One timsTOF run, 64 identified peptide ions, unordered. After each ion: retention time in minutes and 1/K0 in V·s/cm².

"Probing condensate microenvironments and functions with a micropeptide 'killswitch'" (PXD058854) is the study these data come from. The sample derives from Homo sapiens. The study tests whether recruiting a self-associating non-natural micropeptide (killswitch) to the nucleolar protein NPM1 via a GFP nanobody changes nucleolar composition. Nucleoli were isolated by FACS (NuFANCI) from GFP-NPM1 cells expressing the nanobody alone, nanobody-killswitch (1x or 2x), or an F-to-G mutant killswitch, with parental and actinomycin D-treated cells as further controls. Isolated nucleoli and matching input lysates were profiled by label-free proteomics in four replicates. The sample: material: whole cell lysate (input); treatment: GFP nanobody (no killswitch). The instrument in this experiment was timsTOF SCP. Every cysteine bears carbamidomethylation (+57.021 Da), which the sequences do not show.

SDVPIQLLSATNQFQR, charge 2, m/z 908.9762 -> 1/K0 1.122, RT 46.8 min
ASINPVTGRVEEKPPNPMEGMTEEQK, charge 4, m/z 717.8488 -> 1/K0 0.991, RT 32.1 min
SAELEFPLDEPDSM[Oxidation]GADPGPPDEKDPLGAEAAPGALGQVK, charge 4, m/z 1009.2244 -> 1/K0 1.115, RT 47.3 min
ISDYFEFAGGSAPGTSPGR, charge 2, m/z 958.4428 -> 1/K0 1.141, RT 39.4 min
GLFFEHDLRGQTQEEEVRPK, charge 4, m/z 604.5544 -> 1/K0 0.888, RT 30.4 min
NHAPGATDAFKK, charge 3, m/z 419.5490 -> 1/K0 0.764, RT 12.2 min
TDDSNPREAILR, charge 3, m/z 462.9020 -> 1/K0 0.771, RT 19.4 min
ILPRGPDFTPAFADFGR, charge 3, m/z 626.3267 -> 1/K0 0.846, RT 45.9 min
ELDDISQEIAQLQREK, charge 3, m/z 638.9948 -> 1/K0 0.917, RT 43.0 min
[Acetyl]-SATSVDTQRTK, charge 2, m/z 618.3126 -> 1/K0 0.953, RT 12.2 min
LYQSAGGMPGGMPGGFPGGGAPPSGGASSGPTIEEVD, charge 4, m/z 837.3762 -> 1/K0 1.116, RT 45.6 min
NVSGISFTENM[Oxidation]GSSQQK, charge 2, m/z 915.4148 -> 1/K0 1.096, RT 25.9 min
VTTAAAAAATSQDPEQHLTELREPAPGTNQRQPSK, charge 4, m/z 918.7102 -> 1/K0 1.072, RT 28.2 min
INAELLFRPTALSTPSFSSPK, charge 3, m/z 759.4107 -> 1/K0 0.958, RT 48.6 min
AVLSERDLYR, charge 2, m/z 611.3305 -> 1/K0 0.950, RT 24.1 min
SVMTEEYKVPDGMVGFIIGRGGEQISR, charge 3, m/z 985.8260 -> 1/K0 1.178, RT 48.5 min
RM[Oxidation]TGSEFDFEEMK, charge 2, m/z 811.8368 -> 1/K0 1.046, RT 30.3 min
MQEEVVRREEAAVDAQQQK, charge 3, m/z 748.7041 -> 1/K0 0.945, RT 20.2 min
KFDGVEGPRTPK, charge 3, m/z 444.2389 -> 1/K0 0.786, RT 15.1 min
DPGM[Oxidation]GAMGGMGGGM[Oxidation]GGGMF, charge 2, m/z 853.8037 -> 1/K0 1.051, RT 45.6 min
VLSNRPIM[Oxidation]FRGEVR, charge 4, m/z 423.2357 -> 1/K0 0.772, RT 26.3 min
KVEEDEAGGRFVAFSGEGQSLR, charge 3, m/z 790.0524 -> 1/K0 0.924, RT 30.2 min
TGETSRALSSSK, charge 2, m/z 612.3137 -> 1/K0 0.966, RT 11.1 min
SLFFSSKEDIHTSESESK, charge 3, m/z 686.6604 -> 1/K0 0.912, RT 27.7 min
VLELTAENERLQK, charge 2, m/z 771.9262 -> 1/K0 1.086, RT 26.4 min
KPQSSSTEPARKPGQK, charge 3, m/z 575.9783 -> 1/K0 0.840, RT 10.2 min
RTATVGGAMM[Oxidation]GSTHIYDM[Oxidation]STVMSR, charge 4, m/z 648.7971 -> 1/K0 0.935, RT 38.4 min
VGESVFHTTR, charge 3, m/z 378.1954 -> 1/K0 0.731, RT 18.3 min
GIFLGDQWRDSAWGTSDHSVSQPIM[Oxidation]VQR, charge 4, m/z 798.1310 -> 1/K0 1.012, RT 42.7 min
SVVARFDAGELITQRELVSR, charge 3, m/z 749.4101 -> 1/K0 1.000, RT 40.2 min
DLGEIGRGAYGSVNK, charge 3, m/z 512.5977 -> 1/K0 0.802, RT 26.8 min
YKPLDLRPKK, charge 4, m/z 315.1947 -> 1/K0 0.658, RT 16.4 min
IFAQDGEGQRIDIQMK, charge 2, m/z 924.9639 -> 1/K0 1.165, RT 32.1 min
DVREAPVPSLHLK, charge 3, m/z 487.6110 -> 1/K0 0.810, RT 29.8 min
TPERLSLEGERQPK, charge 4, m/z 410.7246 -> 1/K0 0.760, RT 17.1 min
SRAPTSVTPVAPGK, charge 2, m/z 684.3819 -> 1/K0 0.986, RT 16.8 min
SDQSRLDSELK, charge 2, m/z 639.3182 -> 1/K0 0.950, RT 16.7 min
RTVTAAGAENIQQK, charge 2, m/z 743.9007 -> 1/K0 1.007, RT 13.5 min
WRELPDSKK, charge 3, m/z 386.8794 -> 1/K0 0.699, RT 13.8 min
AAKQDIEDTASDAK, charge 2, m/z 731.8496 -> 1/K0 1.003, RT 12.9 min
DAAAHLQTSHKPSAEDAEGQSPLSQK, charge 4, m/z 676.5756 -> 1/K0 0.939, RT 18.5 min
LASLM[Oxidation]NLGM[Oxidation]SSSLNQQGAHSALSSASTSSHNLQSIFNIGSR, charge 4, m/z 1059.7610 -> 1/K0 1.167, RT 46.3 min
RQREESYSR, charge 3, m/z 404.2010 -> 1/K0 0.719, RT 10.2 min
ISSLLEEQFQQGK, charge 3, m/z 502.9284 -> 1/K0 0.798, RT 35.4 min
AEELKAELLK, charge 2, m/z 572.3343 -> 1/K0 0.936, RT 26.2 min
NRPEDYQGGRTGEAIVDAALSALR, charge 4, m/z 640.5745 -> 1/K0 0.903, RT 50.0 min
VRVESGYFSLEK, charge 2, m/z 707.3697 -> 1/K0 1.007, RT 30.7 min
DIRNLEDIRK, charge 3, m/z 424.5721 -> 1/K0 0.709, RT 22.3 min
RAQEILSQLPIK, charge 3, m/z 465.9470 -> 1/K0 0.775, RT 37.0 min
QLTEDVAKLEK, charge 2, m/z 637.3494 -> 1/K0 0.974, RT 24.6 min
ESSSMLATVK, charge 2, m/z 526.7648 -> 1/K0 0.854, RT 22.3 min
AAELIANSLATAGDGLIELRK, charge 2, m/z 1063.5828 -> 1/K0 1.317, RT 49.6 min
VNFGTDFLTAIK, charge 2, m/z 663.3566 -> 1/K0 0.967, RT 49.9 min
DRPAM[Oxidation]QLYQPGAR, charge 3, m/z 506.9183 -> 1/K0 0.788, RT 25.1 min
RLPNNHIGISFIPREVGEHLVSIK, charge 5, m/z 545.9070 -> 1/K0 0.870, RT 42.1 min
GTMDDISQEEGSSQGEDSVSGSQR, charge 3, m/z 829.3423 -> 1/K0 1.009, RT 20.9 min
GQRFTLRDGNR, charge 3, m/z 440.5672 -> 1/K0 0.735, RT 13.9 min
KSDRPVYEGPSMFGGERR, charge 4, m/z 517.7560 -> 1/K0 0.847, RT 23.4 min
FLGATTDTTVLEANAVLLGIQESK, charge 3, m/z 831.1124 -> 1/K0 1.090, RT 58.8 min
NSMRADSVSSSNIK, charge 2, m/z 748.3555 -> 1/K0 1.024, RT 14.3 min
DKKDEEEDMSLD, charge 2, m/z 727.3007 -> 1/K0 1.005, RT 17.8 min
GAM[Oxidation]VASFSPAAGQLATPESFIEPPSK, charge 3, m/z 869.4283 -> 1/K0 0.998, RT 47.9 min
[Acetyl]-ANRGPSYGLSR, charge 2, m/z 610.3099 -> 1/K0 0.929, RT 20.4 min
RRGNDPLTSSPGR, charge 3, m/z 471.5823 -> 1/K0 0.738, RT 12.1 min